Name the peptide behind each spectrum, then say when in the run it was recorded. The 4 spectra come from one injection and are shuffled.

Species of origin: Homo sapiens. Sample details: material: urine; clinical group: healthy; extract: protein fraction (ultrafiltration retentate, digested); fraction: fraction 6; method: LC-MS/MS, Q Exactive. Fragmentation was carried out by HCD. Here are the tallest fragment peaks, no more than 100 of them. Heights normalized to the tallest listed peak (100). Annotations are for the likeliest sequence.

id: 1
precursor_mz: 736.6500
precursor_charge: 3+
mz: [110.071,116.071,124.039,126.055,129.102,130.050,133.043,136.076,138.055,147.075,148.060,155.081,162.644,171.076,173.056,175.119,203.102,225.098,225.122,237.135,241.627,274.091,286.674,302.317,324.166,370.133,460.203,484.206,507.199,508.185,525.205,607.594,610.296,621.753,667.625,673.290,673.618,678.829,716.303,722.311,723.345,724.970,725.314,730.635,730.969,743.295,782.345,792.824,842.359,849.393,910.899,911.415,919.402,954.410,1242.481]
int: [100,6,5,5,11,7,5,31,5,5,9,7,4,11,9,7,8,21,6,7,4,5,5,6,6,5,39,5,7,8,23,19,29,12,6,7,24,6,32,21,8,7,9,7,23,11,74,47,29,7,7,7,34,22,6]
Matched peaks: 175.119 [y1+ +R] | 610.296 [y5+] | 725.314 [y6+ +D] | 782.345 [y7+ +G] | 919.402 [y8+ +H] | 460.203 [y8++] | 1242.481 [y10+ +C(cam)Y] | 621.753 [y10++] | 743.295 [y12++ +QD] | 792.824 [y13++ +V] | 842.359 [y14++ +V] | 910.899 [y15++ +H] | 607.594 [y15+++] | 954.410 [y16++ +S] | 173.056 [b1+ +(carb)-E] | 525.205 [b4+ +QSH] | 723.345 [b6+ +VV] | 370.133 [b3-H2O+] | 507.199 [b4-H2O+] | 508.185 [b4-NH3+] | 730.635 [precursor-H2O+++] | 730.969 [precursor-NH3+++] | 225.098 [int(SH)] | 237.135 [int(HV)] | 324.166 [int(SHV)] | 110.071 [immonium H] | 133.043 [immonium C(cam)] | 136.076 [immonium Y]
Putative peptide: (carb)-EQSHVVQDC(cam)YHGDGQSYR
Reliability: 90%
RT: 19.5 min

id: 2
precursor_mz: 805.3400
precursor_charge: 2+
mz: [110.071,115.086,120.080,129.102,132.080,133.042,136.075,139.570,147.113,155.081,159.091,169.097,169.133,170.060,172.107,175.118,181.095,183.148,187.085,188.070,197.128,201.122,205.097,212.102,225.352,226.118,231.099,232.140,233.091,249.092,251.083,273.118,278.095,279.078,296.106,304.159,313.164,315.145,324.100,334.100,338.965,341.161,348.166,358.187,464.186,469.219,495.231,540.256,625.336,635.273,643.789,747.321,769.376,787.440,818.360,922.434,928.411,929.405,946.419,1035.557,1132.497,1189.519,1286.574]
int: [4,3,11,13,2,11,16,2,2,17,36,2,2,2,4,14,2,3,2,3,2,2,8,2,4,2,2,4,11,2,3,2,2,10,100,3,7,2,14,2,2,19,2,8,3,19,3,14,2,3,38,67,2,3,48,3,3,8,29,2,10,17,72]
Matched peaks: 175.118 [y1+ +R] | 304.159 [y2+ +E] | 464.186 [y3+ +C(cam)] | 747.321 [y5+ +PW] | 818.360 [y6+ +A] | 946.419 [y7+ +Q] | 1132.497 [y8+ +W] | 1189.519 [y9+ +G] | 1286.574 [y10+ +P] | 643.789 [y10++] | 324.100 [b2+ +C(cam)Y] | 928.411 [y7-H2O+] | 635.273 [y10-NH3++] | 133.042 [a1+] | 296.106 [a2+] | 155.081 [int(PG)] | 169.097 [int(AP)] | 315.145 [int(WQ)] | 341.161 [int(PGW)] | 469.219 [int(PGWQ)] | 540.256 [int(PGWQA)] | 136.075 [immonium Y] | 159.091 [immonium W]
Putative peptide: C(cam)YPGWQAPWC(cam)ER
Reliability: 99%
RT: 36.6 min

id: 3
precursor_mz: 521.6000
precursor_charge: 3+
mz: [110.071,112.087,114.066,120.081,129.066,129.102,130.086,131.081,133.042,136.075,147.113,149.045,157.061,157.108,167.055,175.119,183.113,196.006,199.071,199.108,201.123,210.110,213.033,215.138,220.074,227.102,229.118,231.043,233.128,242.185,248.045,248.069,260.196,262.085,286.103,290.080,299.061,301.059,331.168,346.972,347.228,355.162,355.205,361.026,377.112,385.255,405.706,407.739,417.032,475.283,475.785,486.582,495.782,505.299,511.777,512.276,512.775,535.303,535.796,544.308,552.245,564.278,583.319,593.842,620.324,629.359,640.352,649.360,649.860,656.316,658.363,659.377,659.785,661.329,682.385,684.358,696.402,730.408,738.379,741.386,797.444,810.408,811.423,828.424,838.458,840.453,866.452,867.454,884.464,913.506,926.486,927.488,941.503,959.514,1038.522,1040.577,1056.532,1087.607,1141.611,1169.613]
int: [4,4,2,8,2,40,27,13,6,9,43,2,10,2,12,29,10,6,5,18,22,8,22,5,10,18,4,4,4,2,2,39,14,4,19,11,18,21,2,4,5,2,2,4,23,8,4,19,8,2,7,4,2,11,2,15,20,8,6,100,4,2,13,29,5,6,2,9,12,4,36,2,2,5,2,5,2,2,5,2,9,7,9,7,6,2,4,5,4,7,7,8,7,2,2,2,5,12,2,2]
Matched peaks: 147.113 [y1+ +K] | 260.196 [y2+ +L] | 347.228 [y3+ +S] | 505.299 [y5+ +SA] | 620.324 [y6+ +N(deam)] | 495.782 [y9++ +TRL] | 1087.607 [y10+ +P] | 544.308 [y10++] | 593.842 [y11++ +V] | 658.363 [y12++ +E] | 738.379 [y13++ +C(cam)] | 248.069 [b2+ +SC(cam)] | 377.112 [b3+ +E] | 129.102 [y1-H2O+] | 130.086 [y1-NH3+] | 242.185 [y2-H2O+] | 201.123 [y4-NH3++] | 535.303 [y10-H2O++] | 535.796 [y10-NH3++] | 649.360 [y12-H2O++] | 220.074 [a2+] | 199.108 [int(PT)] | 229.118 [int(EV)] | 262.085 [int(C(cam)E-CO)] | 290.080 [int(C(cam)E)] | 355.205 [int(PTR)] | 583.319 [int(PTRLN(deam))] | 112.087 [immonium R-NH3] | 133.042 [immonium C(cam)] | 649.860 [y12-H2O++ 13C]
Putative peptide: SC(cam)EVPTRLN(deam)SASLK
Reliability: 99%
RT: 24.3 min

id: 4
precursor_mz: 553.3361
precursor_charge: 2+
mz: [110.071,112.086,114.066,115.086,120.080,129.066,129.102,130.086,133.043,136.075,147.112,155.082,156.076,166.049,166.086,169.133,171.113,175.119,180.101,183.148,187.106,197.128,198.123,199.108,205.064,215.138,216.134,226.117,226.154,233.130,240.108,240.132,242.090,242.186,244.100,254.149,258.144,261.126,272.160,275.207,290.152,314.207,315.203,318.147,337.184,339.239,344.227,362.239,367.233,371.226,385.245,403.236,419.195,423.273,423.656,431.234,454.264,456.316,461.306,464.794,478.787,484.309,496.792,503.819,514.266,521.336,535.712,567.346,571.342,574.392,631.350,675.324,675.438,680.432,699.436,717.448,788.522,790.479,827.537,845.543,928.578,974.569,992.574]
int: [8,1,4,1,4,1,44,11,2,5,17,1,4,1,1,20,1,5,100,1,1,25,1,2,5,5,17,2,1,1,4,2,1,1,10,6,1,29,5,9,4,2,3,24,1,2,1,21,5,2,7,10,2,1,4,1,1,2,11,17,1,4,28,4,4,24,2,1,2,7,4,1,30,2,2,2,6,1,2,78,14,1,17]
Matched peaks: 147.112 [y1+ +K] | 275.207 [y2+ +K] | 362.239 [y3+ +S] | 461.306 [y4+ +V] | 574.392 [y5+ +L] | 675.438 [y6+ +T] | 788.522 [y7+ +I] | 845.543 [y8+ +G] | 423.273 [y8++] | 992.574 [y9+ +M(ox)] | 496.792 [y9++] | 261.126 [b2+ +IM(ox)] | 318.147 [b3+ +G] | 431.234 [b4+ +I] | 129.102 [y1-H2O+] | 130.086 [y1-NH3+] | 344.227 [y3-H2O+] | 827.537 [y8-H2O+] | 928.578 [y9-CH4SO+] | 974.569 [y9-H2O+] | 464.794 [y9-CH4SO++] | 197.128 [b2-CH4SO+] | 254.149 [b3-CH4SO+] | 367.233 [b4-CH4SO+] | 514.266 [b5-H2O+] | 680.432 [b7-CH4SO+] | 233.130 [a2+] | 290.152 [a3+] | 403.236 [a4+] | 521.336 [precursor-CH4SO++] | 171.113 [int(GI)] | 187.106 [int(VS)] | 198.123 [int(SK-H2O)] | 205.064 [int(M(ox)G)] | 215.138 [int(IT)] | 216.134 [int(SK)] | 272.160 [int(GIT)] | 314.207 [int(TLV)] | 315.203 [int(VSK)] | 385.245 [int(GITL)] | 419.195 [int(M(ox)GIT)]
Putative peptide: IM(ox)GITLVSKK
Reliability: 99%
RT: 24.7 min